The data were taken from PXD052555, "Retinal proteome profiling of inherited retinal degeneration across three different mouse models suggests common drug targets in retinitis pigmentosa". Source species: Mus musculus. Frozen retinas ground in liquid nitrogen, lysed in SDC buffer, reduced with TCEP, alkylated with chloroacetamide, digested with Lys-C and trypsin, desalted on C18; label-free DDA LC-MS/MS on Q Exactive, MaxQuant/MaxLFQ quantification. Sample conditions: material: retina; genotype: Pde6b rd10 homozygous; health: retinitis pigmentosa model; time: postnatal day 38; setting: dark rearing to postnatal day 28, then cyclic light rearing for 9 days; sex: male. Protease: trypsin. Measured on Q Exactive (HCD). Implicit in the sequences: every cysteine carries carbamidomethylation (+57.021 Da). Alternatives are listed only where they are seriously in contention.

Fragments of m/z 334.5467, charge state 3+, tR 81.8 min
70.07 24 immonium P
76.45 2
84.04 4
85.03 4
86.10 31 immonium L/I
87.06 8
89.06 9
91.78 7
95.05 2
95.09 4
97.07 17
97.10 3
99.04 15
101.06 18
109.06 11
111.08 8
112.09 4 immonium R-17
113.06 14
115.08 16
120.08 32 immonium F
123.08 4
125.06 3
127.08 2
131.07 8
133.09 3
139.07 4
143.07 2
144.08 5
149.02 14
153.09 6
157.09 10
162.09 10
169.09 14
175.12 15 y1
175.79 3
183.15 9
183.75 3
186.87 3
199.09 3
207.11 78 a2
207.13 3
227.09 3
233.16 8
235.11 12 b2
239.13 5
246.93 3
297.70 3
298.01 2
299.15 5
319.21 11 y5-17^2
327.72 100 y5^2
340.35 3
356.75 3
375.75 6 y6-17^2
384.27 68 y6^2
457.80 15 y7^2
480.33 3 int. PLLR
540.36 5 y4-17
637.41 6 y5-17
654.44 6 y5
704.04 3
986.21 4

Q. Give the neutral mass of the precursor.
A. With 1.00728 as the proton mass, (m/z − 1.00728) × 3 = 1000.618 Da.

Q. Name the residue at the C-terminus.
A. R (arginine).

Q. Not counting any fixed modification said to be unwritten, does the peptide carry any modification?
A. No reportable modification.

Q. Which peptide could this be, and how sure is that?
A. SFLPLLRR - confident, 99%

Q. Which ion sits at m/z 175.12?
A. m/z 175.12 is y1: the last residue (R), charge 1+.

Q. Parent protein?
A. D-beta-hydroxybutyrate dehydrogenase, mitochondrial (Bdh1, Q80XN0), residues 178 to 185.

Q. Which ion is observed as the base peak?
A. Ion y5^2 is the peak at m/z 327.72: the last 5 residues (PLLRR), charge 2+.

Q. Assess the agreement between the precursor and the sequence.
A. Computed m/z 334.5467, giving +0.1 ppm error.